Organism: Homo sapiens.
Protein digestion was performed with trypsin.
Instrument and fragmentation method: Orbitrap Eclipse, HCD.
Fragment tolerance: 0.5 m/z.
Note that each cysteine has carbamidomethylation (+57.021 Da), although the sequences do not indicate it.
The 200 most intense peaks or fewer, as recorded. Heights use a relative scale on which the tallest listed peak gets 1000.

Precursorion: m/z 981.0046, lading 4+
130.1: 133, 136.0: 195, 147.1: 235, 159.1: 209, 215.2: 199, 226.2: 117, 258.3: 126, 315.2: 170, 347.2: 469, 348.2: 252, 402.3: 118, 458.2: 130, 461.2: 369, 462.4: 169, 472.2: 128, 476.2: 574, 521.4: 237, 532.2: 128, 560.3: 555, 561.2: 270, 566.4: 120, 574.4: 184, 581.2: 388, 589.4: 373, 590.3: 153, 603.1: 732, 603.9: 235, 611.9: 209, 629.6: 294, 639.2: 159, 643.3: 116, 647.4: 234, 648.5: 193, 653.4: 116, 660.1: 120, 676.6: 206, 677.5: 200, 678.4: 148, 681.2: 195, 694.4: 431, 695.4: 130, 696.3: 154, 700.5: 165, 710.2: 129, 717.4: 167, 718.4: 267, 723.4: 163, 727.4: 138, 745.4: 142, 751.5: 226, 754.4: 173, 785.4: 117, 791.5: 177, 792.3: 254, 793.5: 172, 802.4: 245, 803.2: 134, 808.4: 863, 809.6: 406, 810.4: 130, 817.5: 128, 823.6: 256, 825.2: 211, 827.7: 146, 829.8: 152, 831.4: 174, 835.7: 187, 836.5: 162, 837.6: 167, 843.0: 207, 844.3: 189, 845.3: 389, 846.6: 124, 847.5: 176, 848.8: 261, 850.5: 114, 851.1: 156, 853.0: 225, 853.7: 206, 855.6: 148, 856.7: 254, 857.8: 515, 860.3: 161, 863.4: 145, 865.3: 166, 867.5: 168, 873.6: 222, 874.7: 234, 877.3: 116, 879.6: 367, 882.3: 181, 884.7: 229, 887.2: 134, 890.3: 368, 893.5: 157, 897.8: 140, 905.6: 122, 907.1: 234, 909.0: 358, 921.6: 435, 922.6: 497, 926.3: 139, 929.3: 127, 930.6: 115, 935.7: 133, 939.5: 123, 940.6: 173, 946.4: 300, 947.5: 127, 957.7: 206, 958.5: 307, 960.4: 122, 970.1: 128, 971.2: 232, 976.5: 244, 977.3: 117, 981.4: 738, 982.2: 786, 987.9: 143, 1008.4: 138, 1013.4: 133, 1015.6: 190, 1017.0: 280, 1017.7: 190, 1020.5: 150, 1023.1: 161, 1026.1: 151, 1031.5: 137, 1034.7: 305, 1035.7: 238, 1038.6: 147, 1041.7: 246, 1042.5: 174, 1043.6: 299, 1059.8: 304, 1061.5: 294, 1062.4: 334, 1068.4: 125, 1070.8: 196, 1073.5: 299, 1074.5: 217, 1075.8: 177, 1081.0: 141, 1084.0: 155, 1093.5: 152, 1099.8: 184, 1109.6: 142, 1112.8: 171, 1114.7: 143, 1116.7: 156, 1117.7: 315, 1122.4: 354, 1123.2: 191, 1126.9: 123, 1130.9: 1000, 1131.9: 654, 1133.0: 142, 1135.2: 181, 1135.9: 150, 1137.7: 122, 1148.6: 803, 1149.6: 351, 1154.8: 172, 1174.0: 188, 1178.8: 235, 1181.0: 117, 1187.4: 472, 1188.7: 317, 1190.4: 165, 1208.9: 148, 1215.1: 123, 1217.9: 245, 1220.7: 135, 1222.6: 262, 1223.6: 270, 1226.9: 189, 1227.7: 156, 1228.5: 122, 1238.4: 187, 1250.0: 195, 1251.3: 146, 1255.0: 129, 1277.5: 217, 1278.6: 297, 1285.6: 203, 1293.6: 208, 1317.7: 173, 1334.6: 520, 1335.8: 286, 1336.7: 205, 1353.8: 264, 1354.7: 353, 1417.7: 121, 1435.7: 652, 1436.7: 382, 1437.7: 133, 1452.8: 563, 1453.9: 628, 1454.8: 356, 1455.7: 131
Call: [Gln->pyro-Glu]-QVHLVSPLTTYMVPKPEEINLLTGESDTQQIEAEK [0.99]
Modifications: cyclisation to pyroglutamate on the N-terminus | Calculated mass: 3919.9765 Da | Precursor mass error: +3.3 ppm | Share of listed intensity explained: 24% | Bonds covered: 19 of 34 | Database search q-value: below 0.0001 | Species: Homo sapiens | Neutral mass: 3919.989 Da
Annotation: imm Y at 136.0 | y1 at 147.1 | y3 at 347.2 | y4-H2O at 458.2 | b4 at 461.2 | y4 at 476.2 | b5 at 560.3 | b5 13C at 561.2 | y5 at 589.4 | y5 13C at 590.3 | b6 at 647.4 | y6 at 717.4 | y7 at 845.3 | y8 at 946.4 | y8 13C at 947.5 | b9 at 958.5 | y9 at 1061.5 | b20 2+ at 1130.9 | y10 at 1148.6 | y10 13C at 1149.6 | b21 2+ at 1187.4 | b11 at 1222.6 | y12 at 1334.6 | y12 13C at 1335.8 | y13-H2O at 1417.7 | y13 at 1435.7 | y13 13C at 1436.7 | b13 at 1452.8 | b13 13C at 1453.9